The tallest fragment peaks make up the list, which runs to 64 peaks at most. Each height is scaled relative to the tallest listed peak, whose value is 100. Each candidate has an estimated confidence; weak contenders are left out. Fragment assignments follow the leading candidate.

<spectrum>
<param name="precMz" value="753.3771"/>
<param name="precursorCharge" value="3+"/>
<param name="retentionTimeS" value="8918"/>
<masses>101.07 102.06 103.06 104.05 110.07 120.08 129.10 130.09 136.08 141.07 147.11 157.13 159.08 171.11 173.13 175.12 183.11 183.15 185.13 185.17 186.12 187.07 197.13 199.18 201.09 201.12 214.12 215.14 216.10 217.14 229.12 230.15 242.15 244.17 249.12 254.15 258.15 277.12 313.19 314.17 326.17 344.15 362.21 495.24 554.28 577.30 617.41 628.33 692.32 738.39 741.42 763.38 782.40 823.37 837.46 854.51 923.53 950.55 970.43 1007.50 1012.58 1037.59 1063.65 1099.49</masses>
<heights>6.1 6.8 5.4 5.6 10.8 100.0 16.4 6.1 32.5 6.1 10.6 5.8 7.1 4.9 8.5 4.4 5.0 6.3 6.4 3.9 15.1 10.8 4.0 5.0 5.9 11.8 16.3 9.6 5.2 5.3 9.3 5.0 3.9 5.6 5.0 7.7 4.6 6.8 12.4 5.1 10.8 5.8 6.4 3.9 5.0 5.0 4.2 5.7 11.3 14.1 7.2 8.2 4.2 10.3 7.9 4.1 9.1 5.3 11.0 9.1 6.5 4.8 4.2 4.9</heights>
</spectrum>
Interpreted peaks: 101.07 -> imm(Q), 102.06 -> imm(E), 104.05 -> imm(M), 120.08 -> imm(F), 129.10 -> y1-H2O, 130.09 -> y1-NH3, 147.11 -> y1, 230.15 -> a2, 258.15 -> b2, 362.21 -> y3, 577.30 -> y5, 628.33 -> b5, 692.32 -> y6, 741.42 -> b6, 823.37 -> y7, 854.51 -> b7, 923.53 -> b8-H2O, 970.43 -> y8, 1012.58 -> b9, 1099.49 -> y9
Shortlist:
* KELQEILSAFEFMDNTSQK - 99%
Theoretical neutral mass: 2257.0936 Da
Intensity explained: 42%
Protein match: D-2-hydroxyglutarate dehydrogenase, mitochondrial (AIP2, A0A1D8PJK5)
Species: Candida albicans
Precursor neutral mass: 2257.109 Da

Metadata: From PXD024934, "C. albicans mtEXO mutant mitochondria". Origin (species): Candida albicans. The study examines how loss of the main mitochondrial RNA-degrading complex (mtEXO) changes the mitochondrial proteome of Candida albicans. Proteins from mitochondria isolated from mutant and control strains were compared by LC-MS/MS. Experimental condition: material: isolated mitochondria; extract: FASP trypsin digest. The protein sample was treated with trypsin for digestion. Spectra were acquired by HCD fragmentation; the instrument was LTQ Orbitrap Elite.